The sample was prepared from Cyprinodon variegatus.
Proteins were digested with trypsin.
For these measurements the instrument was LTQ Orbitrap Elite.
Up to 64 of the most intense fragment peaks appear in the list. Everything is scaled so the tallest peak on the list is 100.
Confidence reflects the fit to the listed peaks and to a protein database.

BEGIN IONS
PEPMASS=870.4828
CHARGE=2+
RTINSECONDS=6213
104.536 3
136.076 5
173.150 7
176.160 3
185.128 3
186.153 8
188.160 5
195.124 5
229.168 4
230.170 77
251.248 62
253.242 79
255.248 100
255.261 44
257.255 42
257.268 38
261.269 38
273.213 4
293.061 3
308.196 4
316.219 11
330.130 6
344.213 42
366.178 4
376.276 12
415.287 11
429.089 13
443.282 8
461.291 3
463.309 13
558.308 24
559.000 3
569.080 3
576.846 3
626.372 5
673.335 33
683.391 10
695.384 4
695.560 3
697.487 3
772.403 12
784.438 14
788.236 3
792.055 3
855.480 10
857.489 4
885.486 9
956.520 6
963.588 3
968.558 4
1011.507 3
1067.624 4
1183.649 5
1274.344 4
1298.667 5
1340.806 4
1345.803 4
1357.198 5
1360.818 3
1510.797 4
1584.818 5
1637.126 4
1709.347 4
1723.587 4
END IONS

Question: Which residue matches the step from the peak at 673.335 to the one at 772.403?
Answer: It works out to 99.068, which fits valine (V) (residue mass 99.068).

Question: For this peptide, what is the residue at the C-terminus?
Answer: K = lysine.

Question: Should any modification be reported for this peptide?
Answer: Yes, this peptide has a TMT 6/10/11-plex tag on the N-terminus, deamidation on N3 and a TMT 6/10/11-plex tag on K12.

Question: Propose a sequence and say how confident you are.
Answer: (tmt)-NVN(deam)DVIATGYSK(tmt)
Conf.: 0.99
Lower-ranked matches: none found

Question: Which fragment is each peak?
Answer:
376.276 → y1
463.309 → y2
626.372 → y3
683.391 → y4
784.438 → y5
855.480 → y6
968.558 → y7
1067.624 → y8
344.213 → b1
443.282 → b2
558.308 → b3
673.335 → b4
772.403 → b5
885.486 → b6
956.520 → b7
316.219 → a1
415.287 → a2
857.489 → a6
330.130 → int. VN(deam)D
136.076 → imm(Y)
230.170 → tag ion

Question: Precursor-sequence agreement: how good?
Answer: Computed m/z 870.4826, giving +0.2 ppm error.